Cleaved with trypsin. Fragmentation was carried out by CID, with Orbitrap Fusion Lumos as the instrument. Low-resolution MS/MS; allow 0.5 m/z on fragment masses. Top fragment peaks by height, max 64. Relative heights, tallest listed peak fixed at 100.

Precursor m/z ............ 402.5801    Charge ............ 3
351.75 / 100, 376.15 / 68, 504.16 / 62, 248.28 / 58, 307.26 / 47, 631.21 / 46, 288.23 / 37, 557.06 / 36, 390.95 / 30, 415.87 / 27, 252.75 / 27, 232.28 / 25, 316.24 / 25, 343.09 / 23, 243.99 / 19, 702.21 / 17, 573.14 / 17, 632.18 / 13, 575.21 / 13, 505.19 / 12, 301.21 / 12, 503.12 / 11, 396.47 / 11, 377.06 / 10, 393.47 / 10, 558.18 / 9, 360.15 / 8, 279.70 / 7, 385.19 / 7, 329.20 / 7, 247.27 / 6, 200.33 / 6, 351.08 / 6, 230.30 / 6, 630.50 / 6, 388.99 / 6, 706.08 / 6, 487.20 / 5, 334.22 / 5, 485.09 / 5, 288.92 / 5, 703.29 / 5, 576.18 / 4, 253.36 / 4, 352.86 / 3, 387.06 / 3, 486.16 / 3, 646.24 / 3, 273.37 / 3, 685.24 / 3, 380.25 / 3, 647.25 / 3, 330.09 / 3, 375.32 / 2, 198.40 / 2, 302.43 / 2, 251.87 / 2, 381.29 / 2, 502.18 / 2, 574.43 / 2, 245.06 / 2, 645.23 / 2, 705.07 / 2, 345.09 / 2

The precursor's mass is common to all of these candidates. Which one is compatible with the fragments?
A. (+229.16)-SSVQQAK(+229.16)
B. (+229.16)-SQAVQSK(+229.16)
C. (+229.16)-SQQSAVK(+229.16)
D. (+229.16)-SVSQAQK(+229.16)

Result: D, (+229.16)-SVSQAQK(+229.16). Ion types: b and y; matched: 7 for A, 3 for B, 4 for C and 10 for D.

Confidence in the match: strong, 95%
Peak annotations: 376.15 y1 | 504.16 y2 | 252.75 y2 2+ | 575.21 y3 | 288.23 y3 2+ | 503.12 b3 | 631.21 b4 | 316.24 b4 2+ | 702.21 b5 | 351.75 b5 2+ | 415.87 b6 2+ | 487.20 y2-NH3 | 485.09 b3-H2O | 307.26 b4-H2O 2+ | 396.47 precursor-H2O 3+ | 377.06 y1 isotope | 505.19 y2 isotope | 576.18 y3 isotope | 632.18 b4 isotope